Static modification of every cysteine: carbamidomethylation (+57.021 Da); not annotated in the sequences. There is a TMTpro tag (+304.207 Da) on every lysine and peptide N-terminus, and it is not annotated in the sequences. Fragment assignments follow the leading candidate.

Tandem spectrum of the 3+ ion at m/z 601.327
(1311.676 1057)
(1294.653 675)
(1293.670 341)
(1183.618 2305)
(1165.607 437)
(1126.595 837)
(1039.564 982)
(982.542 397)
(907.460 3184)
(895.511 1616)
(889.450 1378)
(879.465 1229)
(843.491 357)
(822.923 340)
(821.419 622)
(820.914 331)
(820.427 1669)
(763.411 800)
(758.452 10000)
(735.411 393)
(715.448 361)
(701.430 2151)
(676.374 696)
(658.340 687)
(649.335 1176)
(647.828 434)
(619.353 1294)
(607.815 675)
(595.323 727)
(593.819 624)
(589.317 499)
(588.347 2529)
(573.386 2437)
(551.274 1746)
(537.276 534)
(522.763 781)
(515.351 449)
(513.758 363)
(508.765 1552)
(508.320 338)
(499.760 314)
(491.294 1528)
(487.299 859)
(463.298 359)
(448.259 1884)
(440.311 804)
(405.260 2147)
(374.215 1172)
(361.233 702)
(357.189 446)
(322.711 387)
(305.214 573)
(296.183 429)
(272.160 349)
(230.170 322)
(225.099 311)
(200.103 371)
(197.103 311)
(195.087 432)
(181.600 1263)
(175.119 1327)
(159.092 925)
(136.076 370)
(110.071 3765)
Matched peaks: y1 (175.119), y3 (374.215), y4 (487.299), y5 (588.347), y6 (701.430), y7 (758.452), y8 (895.511), y8²⁺ (448.259), y9 (982.542), y10 (1039.564), y11 (1126.595), y12 (1183.618), y13 (1311.676), b1 (491.294), b2 (619.353), b3 (676.374), b4 (763.411), b5 (820.427), b6 (907.460), b7²⁺ (522.763), b8²⁺ (551.274), b9²⁺ (607.815), b10²⁺ (658.340), y3-NH3 (357.189), y12-H2O (1165.607), y13-H2O (1293.670), y13-NH3 (1294.653), y13-NH3²⁺ (647.828), b6-H2O (889.450), b7-H2O²⁺ (513.758), b10-H2O²⁺ (649.335), a1 (463.298), a4 (735.411), a6 (879.465), precursor-H2O³⁺ (595.323), HG internal (195.087), SH-CO internal (197.103), AQ internal (200.103), SH internal (225.099), GLT internal (272.160), imm H (110.071), imm W (159.092), whole tag (305.214)
Proposed peptide: WQGSGSHGLTIAQR (confidence 99%)
Explained intensity: 78%; Bond coverage: 12 of 13; Protein match: AHNAK nucleoprotein (Ahnak, E9Q616); Location: 16-29; Taxon: Mus musculus; Specificity: one end was not made by the enzyme; Stretches of unproven order: A12-Q13

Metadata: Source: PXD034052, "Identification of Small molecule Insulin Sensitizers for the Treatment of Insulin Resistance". Source organism: Mus musculus. Peptides were produced with trypsin as the protease. Spectra from Orbitrap Eclipse, fragmentation method HCD.